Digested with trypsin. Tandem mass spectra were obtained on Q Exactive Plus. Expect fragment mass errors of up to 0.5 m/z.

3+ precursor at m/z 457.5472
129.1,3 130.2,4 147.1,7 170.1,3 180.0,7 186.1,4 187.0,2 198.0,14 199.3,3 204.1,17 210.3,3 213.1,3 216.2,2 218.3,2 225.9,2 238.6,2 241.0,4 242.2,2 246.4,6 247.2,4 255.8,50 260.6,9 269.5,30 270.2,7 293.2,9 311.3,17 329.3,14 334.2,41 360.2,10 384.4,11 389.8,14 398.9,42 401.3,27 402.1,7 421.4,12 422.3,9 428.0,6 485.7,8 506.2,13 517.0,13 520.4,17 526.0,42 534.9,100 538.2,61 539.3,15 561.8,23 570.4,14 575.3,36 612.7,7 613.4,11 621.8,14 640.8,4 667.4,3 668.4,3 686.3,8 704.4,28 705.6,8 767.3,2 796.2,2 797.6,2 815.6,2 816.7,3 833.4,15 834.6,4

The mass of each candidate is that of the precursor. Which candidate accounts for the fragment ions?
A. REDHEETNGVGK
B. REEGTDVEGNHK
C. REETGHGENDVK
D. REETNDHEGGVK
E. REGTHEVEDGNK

The answer is A, REDHEETNGVGK. b and y ion matches: 17 for A, 3 for B, 7 for C, 7 for D and 3 for E.

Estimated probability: 99%
Assigned peaks: 130.2 -> y1-17, 147.1 -> y1, 186.1 -> y2-18, 204.1 -> y2, 269.5 -> b4^2, 334.2 -> b5^2, 360.2 -> y4, 389.8 -> b6-18^2 or b10^3, 398.9 -> b6^2, 401.3 -> b3, 402.1 -> b3 M+1, 485.7 -> y9^2, 506.2 -> b8^2, 534.9 -> b9^2, 538.2 -> b4, 539.3 -> b4 M+1, 575.3 -> y6, 612.7 -> b11^2, 667.4 -> b5, 704.4 -> y7, 705.6 -> y7 M+1, 796.2 -> b6, 833.4 -> y8, 834.6 -> y8 M+1